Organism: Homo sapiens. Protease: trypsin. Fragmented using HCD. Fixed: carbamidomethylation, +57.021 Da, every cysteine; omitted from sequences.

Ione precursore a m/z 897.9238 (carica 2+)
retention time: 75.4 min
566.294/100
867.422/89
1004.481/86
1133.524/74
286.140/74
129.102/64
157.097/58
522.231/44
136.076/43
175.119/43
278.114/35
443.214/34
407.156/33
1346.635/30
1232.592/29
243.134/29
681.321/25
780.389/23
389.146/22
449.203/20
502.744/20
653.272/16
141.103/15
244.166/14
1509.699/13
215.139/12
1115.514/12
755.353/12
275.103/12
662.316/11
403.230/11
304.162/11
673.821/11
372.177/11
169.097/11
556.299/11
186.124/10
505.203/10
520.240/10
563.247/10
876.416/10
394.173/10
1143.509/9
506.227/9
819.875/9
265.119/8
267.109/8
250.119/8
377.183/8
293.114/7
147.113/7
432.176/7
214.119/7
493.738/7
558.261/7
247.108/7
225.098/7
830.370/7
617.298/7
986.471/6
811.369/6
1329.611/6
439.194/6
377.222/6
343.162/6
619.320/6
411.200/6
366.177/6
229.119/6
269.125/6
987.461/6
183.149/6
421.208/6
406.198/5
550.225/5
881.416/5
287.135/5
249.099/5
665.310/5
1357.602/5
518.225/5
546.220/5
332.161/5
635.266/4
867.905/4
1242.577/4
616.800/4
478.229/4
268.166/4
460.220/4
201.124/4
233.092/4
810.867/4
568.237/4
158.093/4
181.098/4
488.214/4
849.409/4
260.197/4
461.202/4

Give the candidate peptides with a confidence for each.
[Carbamyl]-IEYNVEHSVDYVER - 0.99

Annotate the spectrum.
129.102 (a1), 136.076 (immonium Y), 157.097 (b1), 158.093 (y1-NH3), 175.119 (y1), 186.124 (internal NV-CO), 201.124 (internal VE-CO), 214.119 (internal NV), 225.098 (internal HS), 229.119 (internal VE), 249.099 (internal EH-H2O), 250.119 (internal YN-CO), 265.119 (internal EY-CO), 267.109 (internal EH), 275.103 (internal EY-H2O), 278.114 (internal YN), 286.140 (b2), 287.135 (y2-NH3), 293.114 (internal EY), 304.162 (y2), 343.162 (internal NVE), 366.177 (internal VEH), 377.183 (internal YNV), 389.146 (internal EYN-H2O), 403.230 (y3), 407.156 (internal EYN), 421.208 (a3), 439.194 (internal HSVD), 449.203 (b3), 493.738 (y8-H2O 2+), 502.744 (y8 2+), 506.227 (internal EYNV), 546.220 (b4-NH3), 558.261 (y9-H2O 2+), 563.247 (b4), 566.294 (y4), 616.800 (y10 2+), 662.316 (b5), 665.310 (y11-NH3 2+), 673.821 (y11 2+), 681.321 (y5), 755.353 (y12 2+), 780.389 (y6), 810.867 (b13 2+), 811.369 (y13-NH3 2+), 819.875 (y13 2+), 849.409 (y7-H2O), 867.422 (y7), 986.471 (y8-H2O), 987.461 (y8-NH3), 1004.481 (y8), 1115.514 (y9-H2O), 1133.524 (y9), 1232.592 (y10), 1329.611 (y11-NH3), 1346.635 (y11), 1509.699 (y12)

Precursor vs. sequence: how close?
By calculation the m/z is 897.9183, which means an error of +6.1 ppm.